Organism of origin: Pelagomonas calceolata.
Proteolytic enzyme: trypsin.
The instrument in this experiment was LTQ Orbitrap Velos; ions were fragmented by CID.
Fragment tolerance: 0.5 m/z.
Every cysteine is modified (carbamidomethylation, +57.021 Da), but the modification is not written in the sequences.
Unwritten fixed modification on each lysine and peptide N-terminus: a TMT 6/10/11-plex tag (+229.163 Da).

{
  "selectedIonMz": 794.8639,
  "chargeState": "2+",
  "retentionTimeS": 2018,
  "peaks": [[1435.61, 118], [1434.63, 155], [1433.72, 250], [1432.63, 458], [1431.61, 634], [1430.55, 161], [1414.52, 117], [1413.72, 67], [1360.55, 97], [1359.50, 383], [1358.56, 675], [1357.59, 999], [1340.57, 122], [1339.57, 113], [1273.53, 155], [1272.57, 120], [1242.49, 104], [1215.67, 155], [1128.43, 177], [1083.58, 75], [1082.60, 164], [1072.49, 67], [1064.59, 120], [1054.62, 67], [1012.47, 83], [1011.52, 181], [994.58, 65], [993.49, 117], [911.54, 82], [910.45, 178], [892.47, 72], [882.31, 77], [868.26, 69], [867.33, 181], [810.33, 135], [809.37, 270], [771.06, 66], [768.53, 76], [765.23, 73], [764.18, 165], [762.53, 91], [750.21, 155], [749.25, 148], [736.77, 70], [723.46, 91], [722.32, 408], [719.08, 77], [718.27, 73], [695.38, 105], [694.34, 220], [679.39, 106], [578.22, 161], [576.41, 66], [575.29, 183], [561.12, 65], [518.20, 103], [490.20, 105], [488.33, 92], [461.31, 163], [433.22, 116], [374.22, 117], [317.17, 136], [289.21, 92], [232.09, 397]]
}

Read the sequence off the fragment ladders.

The 2+ precursor ion, m/z 794.8639, has neutral mass 1587.713 Da.

y-ion series, C-terminus onward, starting at 19.018 (water plus a proton):
y2 232.09: +213.07 = a gap that fits G + R, or N + V (order open)
y 578.22: +346.13 = a gap that fits C(+57.02) + W (order open)
y 679.39: +101.17 = T
y 867.33: +187.94 = a gap that fits G + M, or S + T (order open)
y 1128.43: +261.10 = a gap that fits C(+57.02) + T, or F + N, or M(+15.99) + N (order open)
y 1272.57: +144.14 = a gap that fits G + S (order open)
Subtract the last y ion from the whole peptide (MH+): 316.15 = S with the terminal +229.16

b ladder, read from the N-terminal end, beginning with a proton (1.007):
b1 317.17: +316.16 = S with the terminal +229.16
b2 374.22: +57.05 = G
b3 461.31: +87.09 = S
b4 518.20: +56.89 = G
b5 575.29: +57.09 = G
b6 722.32: +147.03 = F
b7 809.37: +87.05 = S
b8 910.45: +101.08 = T
b9 1011.52: +101.07 = T
b10 1082.60: +71.08 = A
b11 1242.49: +159.89 = C(+57.02)
b12 1357.59: +115.10 = D
b13 1414.52: +56.93 = G
From the end of the b ladder to the whole peptide (MH+, less water): 156.19 = R

Assigned peptide SGSGGFSTTACDGR, theoretical mass 1587.715 Da.

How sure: 0.99
Peak identities:
- 232.09: y2
- 578.22: y5
- 679.39: y6
- 867.33: y8
- 1128.43: y11
- 1272.57: y13
- 317.17: b1
- 374.22: b2
- 461.31: b3
- 518.20: b4
- 575.29: b5
- 722.32: b6
- 809.37: b7
- 910.45: b8
- 1011.52: b9
- 1082.60: b10
- 1242.49: b11
- 1357.59: b12
- 1414.52: b13
- 561.12: y5-NH3
- 892.47: b8-H2O
- 993.49: b9-H2O
- 1064.59: b10-H2O
- 1339.57: b12-H2O
- 289.21: a1
- 433.22: a3
- 694.34: a6
- 1054.62: a10
- 490.20: y4-NH3 or a4
- 576.41: b5 M+1
- 723.46: b6 M+1
- 810.33: b7 M+1
- 868.26: y8 M+1
- 911.54: b8 M+1
- 994.58: b9-H2O M+1
- 1012.47: b9 M+1
- 1083.58: b10 M+1
- 1358.56: b12 M+1